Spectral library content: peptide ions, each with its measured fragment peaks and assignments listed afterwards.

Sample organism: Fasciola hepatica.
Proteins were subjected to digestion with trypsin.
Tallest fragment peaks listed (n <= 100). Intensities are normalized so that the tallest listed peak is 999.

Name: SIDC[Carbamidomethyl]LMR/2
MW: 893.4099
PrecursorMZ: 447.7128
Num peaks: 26
173.128 318 a2
175.119 36 y1
187.141 27
201.121 107 b2
255.100 20
289.152 27
298.144 20 b3-H2O
316.149 49 b3
367.844 36
404.194 27 y6^2+
419.250 36 y3
429.585 27
520.183 27 internal DC[Carbamidomethyl]LM
579.277 250 y4
581.294 45
591.826 36
603.275 27
619.251 20
676.313 36
692.123 20
694.294 999 y5
694.316 598
807.373 18 y6
817.365 18
894.128 98
894.416 269 parent
Estimated probability: 0.98

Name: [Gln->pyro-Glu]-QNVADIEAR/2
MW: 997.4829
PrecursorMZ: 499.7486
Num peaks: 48
175.119 189 y1
191.094 154
219.114 189
280.134 237
298.155 236
325.148 202 b3
375.196 335 y3
376.197 618
396.195 201 b4
402.238 189
468.243 201
482.166 203
488.281 330 y4
511.208 283 b5
512.224 236
571.313 154
603.316 424 y5
604.320 719
618.263 201
628.359 189
641.813 189
674.344 999 y6
684.371 189
685.386 283
686.390 472
696.319 189
737.338 142
740.336 189
747.380 154
750.386 342
751.382 759
752.398 170
753.393 330
773.425 457 y7
797.467 141
798.447 858
798.459 189
799.410 141
799.500 283
860.440 141
861.427 141
862.451 236
868.422 201
887.377 142
933.498 236
999.587 836
1059.378 94
1094.543 471
Estimated probability: 0.99

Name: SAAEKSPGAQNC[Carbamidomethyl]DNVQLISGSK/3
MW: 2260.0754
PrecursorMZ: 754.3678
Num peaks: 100
131.079 96 a2
159.078 204 b2
204.086 73
240.137 96
275.081 73 internal NC[Carbamidomethyl]
291.167 328 y3
354.185 73
359.155 181 b4
360.171 104
378.184 131
378.199 976 y4
390.114 85
400.207 78 b9^2+
464.228 92 b10^2+
487.252 185 b5
491.280 471 y5
491.307 104
538.259 135
555.271 111
569.297 77
570.290 96
574.282 366 b6
601.263 281 b12^2+
604.365 582 y6
614.348 81
658.784 78 b13^2+
667.839 73
701.672 132 y20^3+
714.420 219 y7-H2O
715.397 139 y7-NH3
716.319 73
728.352 112 b8
732.414 968
732.434 848 y7
732.461 204
743.279 81
748.371 88 parent-H2O^3+
748.698 181 parent-NH3^3+
756.826 88 b15-NH3^2+
769.399 196
781.382 86 b9-H2O
799.365 105
799.391 330 b9
799.431 77
816.437 77
820.348 85 b16-H2O^2+
829.378 100 b16^2+
831.483 320 y8
831.518 150
835.903 77 y16-NH3^2+
844.438 85
877.399 89 b17-NH3^2+
885.924 123 b17^2+
887.921 97 y17^2+
909.445 107 b10-H2O
927.436 431
927.463 208 b10
927.500 89
942.451 166 b18^2+
942.937 189
945.520 181
945.539 108 y9
945.566 216
951.982 93 y18^2+
952.461 108
956.388 81
957.458 73
972.409 73
1016.486 100 y19^2+
1016.999 220
1024.474 76 b11-NH3
1024.484 99
1034.498 76
1041.484 127
1041.491 150 b11
1043.491 181 y20-NH3^2+
1043.555 112 y10-NH3
1051.990 139
1052.029 208 y20^2+
1060.555 613 y10
1060.578 336
1158.497 73
1203.563 73 y11-NH3
1220.587 126 y11
1220.604 482
1220.646 116
1230.566 81
1316.569 85 b13
1317.623 188 y12-NH3
1334.588 85
1334.610 93
1334.626 151 y12
1334.648 235
1334.702 131
1335.675 100
1445.665 96 y13-NH3
1496.689 91
1529.670 470 b15
1687.811 463 y16
2261.094 999 parent
Estimated probability: 0.99

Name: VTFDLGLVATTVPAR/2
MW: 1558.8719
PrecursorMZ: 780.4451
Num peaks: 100
120.082 48 immonium F
183.114 28 b2-H2O
201.124 48 b2
221.131 25
263.106 31
284.199 28 internal LGL
286.141 32 internal DLG
326.184 83 y3-NH3
330.177 87 b3-H2O
343.206 265 y3
343.219 144
364.138 61
364.157 115
383.264 31 internal LGLV
399.226 38 y8-NH3^2+
411.221 35
429.233 28
442.276 119 y4
445.201 25 b4-H2O
449.240 33
459.222 32
463.199 32
463.222 115 b4
477.229 71
498.300 40
516.238 51
518.294 31
530.290 35
531.285 52
534.251 31
543.320 173 y5
546.288 38
548.308 92 a5
558.299 64 b5-H2O
576.292 45 b5
576.314 64
600.342 29
615.315 70 b6-H2O
629.333 61
633.311 39
633.331 102 b6
644.370 378 y6
644.394 86
645.352 41
647.344 47
687.388 29
697.402 27 y7-H2O
698.387 32 y7-NH3
701.388 38
714.392 26
715.409 999 y7
718.408 61
728.403 106 b7-H2O
732.388 29
746.408 253 b7
771.437 54 parent-H2O^2+
773.456 74
796.469 42 y8-H2O
799.442 29
814.455 391
814.484 603 y8
815.508 51
817.431 32
817.486 25 a8
827.451 38 b8-H2O
827.494 32
828.479 31
845.459 61
845.492 99 b8
898.494 38 b9-H2O
900.482 35
916.511 123 b9
916.543 35
927.548 144
927.574 156 y9
984.570 567
984.592 174 y10
984.611 336
985.549 83
985.594 215 y10 isotope
999.517 29
999.580 29
1017.567 36 b10
1082.617 27
1097.636 89
1097.668 228 y11
1097.699 57
1100.600 67 b11-H2O
1118.634 35
1181.658 31
1199.653 60 b12-H2O
1199.690 54
1212.664 99
1212.703 141 y12
1212.740 29
1359.753 96
1359.759 35 y13
1359.811 29
1360.781 38
1559.882 163 parent
Estimated probability: 0.99